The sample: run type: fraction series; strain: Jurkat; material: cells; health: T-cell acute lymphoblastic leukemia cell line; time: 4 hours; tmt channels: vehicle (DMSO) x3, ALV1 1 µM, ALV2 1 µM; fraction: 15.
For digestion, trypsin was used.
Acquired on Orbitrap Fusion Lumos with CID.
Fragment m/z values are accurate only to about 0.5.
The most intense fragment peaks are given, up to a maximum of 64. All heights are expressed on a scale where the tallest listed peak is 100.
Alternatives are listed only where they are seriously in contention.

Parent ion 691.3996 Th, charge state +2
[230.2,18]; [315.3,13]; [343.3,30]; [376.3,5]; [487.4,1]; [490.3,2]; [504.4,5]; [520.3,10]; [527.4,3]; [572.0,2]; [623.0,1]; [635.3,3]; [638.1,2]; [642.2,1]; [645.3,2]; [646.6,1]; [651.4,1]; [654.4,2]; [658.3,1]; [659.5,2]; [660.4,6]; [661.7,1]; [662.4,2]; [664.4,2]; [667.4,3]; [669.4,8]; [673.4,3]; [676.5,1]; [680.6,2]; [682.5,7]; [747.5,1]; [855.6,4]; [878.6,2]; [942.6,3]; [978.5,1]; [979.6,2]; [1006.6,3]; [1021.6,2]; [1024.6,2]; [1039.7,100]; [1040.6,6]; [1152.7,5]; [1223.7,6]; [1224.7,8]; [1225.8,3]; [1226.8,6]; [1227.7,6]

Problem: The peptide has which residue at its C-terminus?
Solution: Lysine, symbol K.

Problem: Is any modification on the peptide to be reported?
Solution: Yes, the following: a TMT 6/10/11-plex tag on the N-terminus and a TMT 6/10/11-plex tag on K8.

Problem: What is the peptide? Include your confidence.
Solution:
- [+229.1629]-LPSYGMQK[+229.1629] (near certain)

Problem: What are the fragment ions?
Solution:
* 315.3 = a1
* 343.3 = b1
* 376.3 = y1
* 504.4 = y2
* 520.3 = y7^2
* 527.4 = b3
* 635.3 = y3
* 662.4 = a4
* 673.4 = b4-NH3
* 682.5 = p-H2O^2
* 747.5 = b5
* 855.6 = y5
* 878.6 = b6
* 942.6 = y6
* 1006.6 = b7
* 1021.6 = y7-H2O
* 1039.7 = y7
* 1040.6 = y7+i

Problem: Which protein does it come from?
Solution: ATP-dependent DNA/RNA helicase DHX36 (DHX36, Q9H2U1), residues 207 to 214.

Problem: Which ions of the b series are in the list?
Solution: b1, b3, b5, b6 and b7.